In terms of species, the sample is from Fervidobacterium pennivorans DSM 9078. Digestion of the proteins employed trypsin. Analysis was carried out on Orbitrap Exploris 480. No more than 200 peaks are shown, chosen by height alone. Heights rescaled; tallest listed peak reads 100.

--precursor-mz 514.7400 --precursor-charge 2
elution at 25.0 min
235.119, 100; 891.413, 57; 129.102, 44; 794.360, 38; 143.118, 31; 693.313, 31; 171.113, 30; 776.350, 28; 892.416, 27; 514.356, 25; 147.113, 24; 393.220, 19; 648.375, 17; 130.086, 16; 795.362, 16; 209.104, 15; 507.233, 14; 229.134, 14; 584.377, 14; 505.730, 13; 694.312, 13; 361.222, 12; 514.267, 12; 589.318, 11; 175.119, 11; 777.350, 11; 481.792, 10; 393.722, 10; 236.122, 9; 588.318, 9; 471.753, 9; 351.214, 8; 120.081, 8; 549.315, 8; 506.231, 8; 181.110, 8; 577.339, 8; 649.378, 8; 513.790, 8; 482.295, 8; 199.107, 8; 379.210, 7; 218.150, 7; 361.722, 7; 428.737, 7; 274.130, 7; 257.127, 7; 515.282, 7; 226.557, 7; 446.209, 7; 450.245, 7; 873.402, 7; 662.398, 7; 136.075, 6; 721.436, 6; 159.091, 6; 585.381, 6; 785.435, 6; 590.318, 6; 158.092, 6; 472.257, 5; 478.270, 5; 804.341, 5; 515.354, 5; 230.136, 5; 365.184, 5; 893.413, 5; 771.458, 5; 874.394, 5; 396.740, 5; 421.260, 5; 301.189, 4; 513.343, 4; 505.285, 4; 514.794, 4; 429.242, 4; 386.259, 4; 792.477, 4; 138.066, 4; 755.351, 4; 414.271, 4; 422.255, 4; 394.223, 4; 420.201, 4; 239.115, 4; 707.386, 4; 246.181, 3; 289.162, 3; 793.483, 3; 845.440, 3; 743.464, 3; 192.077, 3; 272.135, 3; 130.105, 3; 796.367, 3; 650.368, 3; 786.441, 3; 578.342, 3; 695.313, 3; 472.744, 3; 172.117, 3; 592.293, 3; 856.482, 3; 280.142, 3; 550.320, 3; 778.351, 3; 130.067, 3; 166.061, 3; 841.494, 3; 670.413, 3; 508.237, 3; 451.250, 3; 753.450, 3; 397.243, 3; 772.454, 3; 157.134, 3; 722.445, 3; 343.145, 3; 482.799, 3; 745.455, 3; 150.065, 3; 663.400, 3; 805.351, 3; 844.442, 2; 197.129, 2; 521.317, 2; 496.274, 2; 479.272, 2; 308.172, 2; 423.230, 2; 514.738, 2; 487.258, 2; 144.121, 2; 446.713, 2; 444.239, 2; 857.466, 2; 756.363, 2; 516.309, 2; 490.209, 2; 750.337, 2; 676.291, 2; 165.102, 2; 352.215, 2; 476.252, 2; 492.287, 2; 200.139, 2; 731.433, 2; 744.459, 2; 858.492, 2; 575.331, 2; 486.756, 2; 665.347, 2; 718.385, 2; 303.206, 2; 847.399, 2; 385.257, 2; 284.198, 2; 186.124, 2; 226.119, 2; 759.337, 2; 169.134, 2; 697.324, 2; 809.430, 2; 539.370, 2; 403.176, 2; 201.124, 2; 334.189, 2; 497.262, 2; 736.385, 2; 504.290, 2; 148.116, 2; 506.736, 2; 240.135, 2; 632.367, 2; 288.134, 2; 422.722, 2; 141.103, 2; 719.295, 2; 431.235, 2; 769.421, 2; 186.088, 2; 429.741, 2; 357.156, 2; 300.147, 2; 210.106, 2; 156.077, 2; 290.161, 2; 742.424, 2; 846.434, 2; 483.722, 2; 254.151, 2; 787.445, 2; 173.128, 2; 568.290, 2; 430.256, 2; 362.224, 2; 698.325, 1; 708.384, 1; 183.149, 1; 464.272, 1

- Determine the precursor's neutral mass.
  1027.465 Da, the result of (m/z minus 1.00728) times 2.

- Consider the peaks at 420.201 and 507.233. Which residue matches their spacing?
  The difference is 87.032, which corresponds to serine (S), residue mass 87.032.

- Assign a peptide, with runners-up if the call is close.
  HPTWSMGGR
Est. probability: 99%
Runners-up: none close

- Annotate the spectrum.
  235.119 [b2+]; 891.413 [y8+]; 794.360 [y7+]; 693.313 [y6+]; 776.350 [y7-H2O+]; 892.416 [y8+ 13C]; 795.362 [y7+ 13C]; 507.233 [y5+]; 505.730 [precursor-H2O++]; 694.312 [y6+ 13C]; 175.119 [y1+]; 777.350 [y7-H2O+ 13C]; 236.122 [b2+ 13C]; 506.231 [precursor-H2O++ 13C]; 446.209 [y8++]; 873.402 [y8-H2O+]; 159.091 [imm W]; 158.092 [y1-NH3+]; 893.413 [y8+ 13C2]; 874.394 [y8-NH3+]; 420.201 [y4+]; 289.162 [y3+]; 272.135 [y3-NH3+]; 796.367 [y7+ 13C2]; 695.313 [y6+ 13C2]; 778.351 [y7-H2O+ 13C2]; 508.237 [y5+ 13C]; 308.172 [a3+]; 514.738 [precursor++]; 446.713 [y8++ 13C]; 490.209 [y5-NH3+]; 676.291 [y6-NH3+]; 403.176 [y4-NH3+]; 506.736 [precursor-H2O++ 13C2]
Probably co-isolated: GLAHAVLM[Oxidation]AK/2 at m/z 513.79, with 147.113 [y1+]; 171.113 [b2+]; 218.150 [y2+]; 365.184 [y3+]; 379.210 [b4+]; 450.245 [b5+]; 478.270 [y4+]; 549.315 [b6+]; 577.339 [y5+]; 648.375 [y6+]; 662.398 [b7+]; 785.435 [y7+]; 809.430 [b8+]